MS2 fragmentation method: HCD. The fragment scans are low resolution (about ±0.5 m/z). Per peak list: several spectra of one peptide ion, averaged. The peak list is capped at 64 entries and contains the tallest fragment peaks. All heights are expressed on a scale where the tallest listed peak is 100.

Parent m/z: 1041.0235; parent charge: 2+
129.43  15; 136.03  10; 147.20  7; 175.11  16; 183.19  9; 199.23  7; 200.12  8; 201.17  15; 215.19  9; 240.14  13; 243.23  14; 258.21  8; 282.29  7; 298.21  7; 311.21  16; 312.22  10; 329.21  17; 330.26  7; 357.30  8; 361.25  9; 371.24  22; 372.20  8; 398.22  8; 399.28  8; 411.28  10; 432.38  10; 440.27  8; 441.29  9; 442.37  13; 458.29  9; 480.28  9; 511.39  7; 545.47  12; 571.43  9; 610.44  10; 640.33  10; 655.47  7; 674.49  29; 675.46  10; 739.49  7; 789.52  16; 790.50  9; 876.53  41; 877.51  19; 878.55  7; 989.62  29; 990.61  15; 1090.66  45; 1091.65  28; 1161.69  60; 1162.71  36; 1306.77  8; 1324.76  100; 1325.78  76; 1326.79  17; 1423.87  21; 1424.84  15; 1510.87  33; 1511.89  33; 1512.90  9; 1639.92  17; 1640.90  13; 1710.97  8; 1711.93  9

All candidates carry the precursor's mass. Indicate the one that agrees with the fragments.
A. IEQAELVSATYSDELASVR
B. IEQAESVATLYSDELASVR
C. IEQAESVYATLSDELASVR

C, that is, IEQAESVYATLSDELASVR.

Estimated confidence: 99%
Fragment ions:
ion	m/z
imm. Y	136.03
y1	175.11
a2	215.19
b2	243.23
y3	361.25
b3	371.24
b3 iso1	372.20
y4	432.38
b4	442.37
y5	545.47
b5	571.43
b6-H2O	640.33
y6	674.49
y6 iso1	675.46
b7-H2O	739.49
y7	789.52
y7 iso1	790.50
y8	876.53
y8 iso1	877.51
y9	989.62
y9 iso1	990.61
y10	1090.66
y10 iso1	1091.65
y11	1161.69
y11 iso1	1162.71
y12-H2O	1306.77
y12	1324.76
y12 iso1	1325.78
y13	1423.87
y13 iso1	1424.84
y14	1510.87
y14 iso1	1511.89
y15	1639.92
y15 iso1	1640.90
y16	1710.97
y16 iso1	1711.93